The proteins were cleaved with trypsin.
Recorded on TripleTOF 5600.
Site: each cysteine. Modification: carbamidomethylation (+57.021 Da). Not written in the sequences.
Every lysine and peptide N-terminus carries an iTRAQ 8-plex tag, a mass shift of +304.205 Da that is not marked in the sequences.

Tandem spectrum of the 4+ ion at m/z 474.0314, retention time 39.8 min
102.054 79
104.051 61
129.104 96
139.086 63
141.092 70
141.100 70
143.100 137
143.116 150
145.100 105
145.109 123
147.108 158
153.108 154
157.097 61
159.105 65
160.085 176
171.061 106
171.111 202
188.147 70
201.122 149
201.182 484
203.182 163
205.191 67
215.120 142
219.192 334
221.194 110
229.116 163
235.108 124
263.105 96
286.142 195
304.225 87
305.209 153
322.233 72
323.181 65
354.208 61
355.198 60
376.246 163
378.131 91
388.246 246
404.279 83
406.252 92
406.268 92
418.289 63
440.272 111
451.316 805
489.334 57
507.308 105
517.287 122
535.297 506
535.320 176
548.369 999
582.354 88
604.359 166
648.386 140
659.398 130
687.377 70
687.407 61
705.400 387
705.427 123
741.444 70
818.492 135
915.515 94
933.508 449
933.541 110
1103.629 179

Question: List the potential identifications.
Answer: TELGLDLGLEPK
Assignment confidence: high, 99%
Other candidates: none found

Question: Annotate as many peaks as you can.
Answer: immonium E 102.054 | internal LG-28 143.116 | internal LG 171.111 | internal LD-28 201.122 | internal LD 229.116 | whole tag 305.209 | b1 406.252 | y1 451.316 | a2 507.308 | b2-18 517.287 | b2 535.297 | y2 548.369 | b3 648.386 | y3-18 659.398 | b4-18 687.407 | b4 705.400 | b5 818.492 | b6-18 915.515 | b6 933.508 | b8 1103.629

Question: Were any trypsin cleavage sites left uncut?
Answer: None present.

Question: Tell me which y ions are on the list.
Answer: y1 and y2.

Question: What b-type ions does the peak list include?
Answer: b1, b2, b3, b4, b5, b6 and b8.